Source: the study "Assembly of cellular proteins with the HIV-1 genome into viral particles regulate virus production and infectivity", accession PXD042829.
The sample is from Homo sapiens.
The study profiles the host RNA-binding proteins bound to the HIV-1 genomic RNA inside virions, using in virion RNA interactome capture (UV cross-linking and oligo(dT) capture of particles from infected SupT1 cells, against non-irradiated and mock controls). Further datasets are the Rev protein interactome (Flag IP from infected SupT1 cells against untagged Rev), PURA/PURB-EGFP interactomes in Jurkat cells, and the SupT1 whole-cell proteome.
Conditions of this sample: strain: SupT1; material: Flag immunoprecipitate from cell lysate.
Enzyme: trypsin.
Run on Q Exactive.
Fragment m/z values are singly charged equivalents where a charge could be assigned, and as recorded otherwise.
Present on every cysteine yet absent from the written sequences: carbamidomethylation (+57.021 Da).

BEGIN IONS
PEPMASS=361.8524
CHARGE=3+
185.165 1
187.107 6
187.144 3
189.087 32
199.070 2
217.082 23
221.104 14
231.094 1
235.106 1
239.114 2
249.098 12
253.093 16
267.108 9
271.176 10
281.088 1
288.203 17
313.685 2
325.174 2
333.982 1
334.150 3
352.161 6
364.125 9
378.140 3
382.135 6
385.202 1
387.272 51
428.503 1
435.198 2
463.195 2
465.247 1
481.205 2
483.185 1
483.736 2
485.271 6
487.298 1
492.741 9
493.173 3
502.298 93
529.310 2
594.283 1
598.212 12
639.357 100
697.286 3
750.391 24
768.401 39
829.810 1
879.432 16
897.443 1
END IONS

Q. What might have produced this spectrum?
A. VSEEHDVLR
How sure: 99%

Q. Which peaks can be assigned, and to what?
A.
639.36,y5
502.30,y4
387.27,y3
768.40,y6
189.09,internal SE-28
750.39,y6-18
217.08,internal SE
288.20,y2
879.43,y7-18
253.09,internal HD
249.10,internal EH-18
271.18,y2-17
492.74,y8(2+)
267.11,internal EH
364.13,internal EHD-18
382.14,internal EHD
187.11,b2
352.16,internal HDV
485.27,y4-17
697.29,b6
483.74,y8-18(2+)
481.21,internal EHDV
239.11,internal EH-28
199.07,internal SE-18
465.25,internal HDVL
897.44,y7
483.19,internal SEEH

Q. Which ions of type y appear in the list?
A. y2, y3, y4, y5, y6, y7 and y8.

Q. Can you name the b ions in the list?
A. b2 and b6.

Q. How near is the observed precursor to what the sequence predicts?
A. The calculated m/z is 361.8525, so the error is -0.2 ppm.